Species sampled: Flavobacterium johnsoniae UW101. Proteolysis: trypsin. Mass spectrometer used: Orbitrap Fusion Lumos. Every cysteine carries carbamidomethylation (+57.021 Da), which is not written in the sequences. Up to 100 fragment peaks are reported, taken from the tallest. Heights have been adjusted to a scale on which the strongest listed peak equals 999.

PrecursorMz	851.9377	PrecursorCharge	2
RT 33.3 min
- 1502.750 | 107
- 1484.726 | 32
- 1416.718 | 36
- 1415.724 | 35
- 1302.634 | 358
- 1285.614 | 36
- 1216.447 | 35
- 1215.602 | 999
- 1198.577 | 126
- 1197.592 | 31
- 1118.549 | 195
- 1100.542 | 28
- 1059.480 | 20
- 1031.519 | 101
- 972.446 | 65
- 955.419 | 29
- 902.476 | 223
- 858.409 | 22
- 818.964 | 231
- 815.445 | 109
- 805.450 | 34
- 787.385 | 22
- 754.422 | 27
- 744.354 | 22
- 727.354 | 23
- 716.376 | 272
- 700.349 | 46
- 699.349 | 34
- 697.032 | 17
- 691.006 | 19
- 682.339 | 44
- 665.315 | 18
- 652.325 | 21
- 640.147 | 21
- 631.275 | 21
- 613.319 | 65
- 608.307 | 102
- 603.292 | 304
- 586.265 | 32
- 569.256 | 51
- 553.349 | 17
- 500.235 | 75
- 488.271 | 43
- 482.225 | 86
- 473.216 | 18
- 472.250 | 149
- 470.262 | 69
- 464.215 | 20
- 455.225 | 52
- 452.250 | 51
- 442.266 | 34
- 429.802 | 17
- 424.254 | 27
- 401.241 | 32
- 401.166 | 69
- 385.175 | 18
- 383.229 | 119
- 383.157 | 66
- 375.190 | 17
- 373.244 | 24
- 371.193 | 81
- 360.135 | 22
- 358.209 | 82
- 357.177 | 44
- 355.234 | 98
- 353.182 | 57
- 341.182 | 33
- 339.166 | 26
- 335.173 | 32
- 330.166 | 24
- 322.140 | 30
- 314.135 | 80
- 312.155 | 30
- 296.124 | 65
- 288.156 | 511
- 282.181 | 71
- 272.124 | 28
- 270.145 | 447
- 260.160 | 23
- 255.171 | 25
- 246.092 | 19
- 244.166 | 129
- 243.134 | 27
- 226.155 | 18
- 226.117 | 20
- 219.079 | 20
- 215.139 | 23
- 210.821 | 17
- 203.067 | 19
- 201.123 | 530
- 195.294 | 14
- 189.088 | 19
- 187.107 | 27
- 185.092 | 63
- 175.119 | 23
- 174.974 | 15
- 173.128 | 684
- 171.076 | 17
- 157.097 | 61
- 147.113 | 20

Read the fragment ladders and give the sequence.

From precursor m/z 851.9377 and charge 2+, the neutral mass comes to 1701.861 Da.

Beginning at water plus a proton (19.018), read the y ions from the C-terminus:
y1 147.113: +128.095 = K
y2 244.166: +97.053 = P
y3 358.209: +114.043 = N
y4 472.250: +114.041 = N
y5 603.292: +131.042 = M
y6 716.376: +113.084 = L/I
y7 815.445: +99.069 = V
y8 902.476: +87.031 = S
y9 1031.519: +129.043 = E
y10 1118.549: +87.030 = S
y11 1215.602: +97.053 = P
y12 1302.634: +87.032 = S
y13 1415.724: +113.090 = L/I
y14 1502.750: +87.026 = S
Remaining mass between the last y ion and MH+: 200.12 = a gap, perhaps L/I + S, or T + V

We read the b series from the N-terminus, starting from a proton (1.007):
b2 201.123: +200.116 = a gap, perhaps L/I + S, or T + V
b3 288.156: +87.033 = S
b4 401.241: +113.085 = L/I
b5 488.271: +87.030 = S

Sequence with mass gaps: (200.116 Da)SLSPSESVLMNNPK. I and L are not distinguished.

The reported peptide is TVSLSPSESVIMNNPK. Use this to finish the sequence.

200.116 = TV (calculated 200.116)
Its calculated mass is 1701.861 Da, and the precursor gives 1701.861.

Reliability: firm, 99%
Fragment matches: y11 at 1215.602, a2 at 173.128, b2 at 201.123, b3 at 288.156, b3-H2O at 270.145, y12 at 1302.634, y5 at 603.292, y6 at 716.376, y8 at 902.476, y10 at 1118.549, y4 at 472.250, y2 at 244.166, y11-NH3 at 1198.577, b4-H2O at 383.229, y7 at 815.445, y14 at 1502.750, y11++ at 608.307, y9 at 1031.519, y3 at 358.209, internal PSE at 314.135, internal PSESV at 500.235, b5-H2O at 470.262, internal SPSE at 401.166, internal PSESVI at 613.319, internal PSE-H2O at 296.124, internal SP at 185.092, internal SP-CO at 157.097, y4-NH3 at 455.225, b5 at 488.271, y12-NH3 at 1285.614, y13 M+1 at 1416.718, y13 at 1415.724, y6-NH3 at 699.349, y3-NH3 at 341.182, y5-NH3 at 586.265, b4 at 401.241, y11-H2O at 1197.592, y10-H2O at 1100.542, internal SPS at 272.124, internal VS at 187.107, a4 at 373.244, a3 at 260.160, internal MNN at 360.135, y1 at 147.113, internal MN at 246.092, internal IMNN at 473.216, y2-H2O at 226.155